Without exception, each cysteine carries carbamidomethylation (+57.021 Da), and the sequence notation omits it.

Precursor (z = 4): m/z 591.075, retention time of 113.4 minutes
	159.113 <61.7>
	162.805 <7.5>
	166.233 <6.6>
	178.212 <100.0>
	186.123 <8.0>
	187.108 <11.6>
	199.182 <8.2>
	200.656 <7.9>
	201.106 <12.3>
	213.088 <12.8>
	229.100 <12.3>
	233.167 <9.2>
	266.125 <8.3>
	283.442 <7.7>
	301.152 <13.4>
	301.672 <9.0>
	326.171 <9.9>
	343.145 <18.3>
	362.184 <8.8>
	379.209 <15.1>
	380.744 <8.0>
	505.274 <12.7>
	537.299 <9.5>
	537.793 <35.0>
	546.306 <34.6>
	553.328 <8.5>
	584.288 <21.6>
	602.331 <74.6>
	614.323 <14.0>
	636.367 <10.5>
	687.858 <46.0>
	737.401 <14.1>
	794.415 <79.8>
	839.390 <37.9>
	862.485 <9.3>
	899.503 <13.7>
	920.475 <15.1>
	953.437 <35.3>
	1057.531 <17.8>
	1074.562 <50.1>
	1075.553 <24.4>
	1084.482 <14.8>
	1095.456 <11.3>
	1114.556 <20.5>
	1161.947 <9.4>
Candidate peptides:
1. QHLPLIKM(+15.99)NPVPDLFPPNFK, 0.90
PTMs: oxidation on M8 | Elemental formula: C112H173N27O27S | Theoretical neutral mass: 2360.2715 Da
Explained peaks:
b2 266.125
y5++ 301.672
internal PDL 326.171
b3-NH3 362.184
b3 379.209
y4 505.274
b9-H2O++ 537.299
y9++ 537.793
b9++ 546.306
y5 602.331
y7 862.485
y9-NH3 1057.531
y9 1074.562

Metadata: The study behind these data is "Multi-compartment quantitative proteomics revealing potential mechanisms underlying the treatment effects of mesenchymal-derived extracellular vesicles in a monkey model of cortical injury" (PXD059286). organism=Macaca mulatta. Experimental condition: material: depleted plasma; health: cortical injury of primary motor cortex; time: 14 days after injury (before second infusion). For digestion, trypsin was used. Run on Orbitrap Fusion Lumos, fragmented with HCD.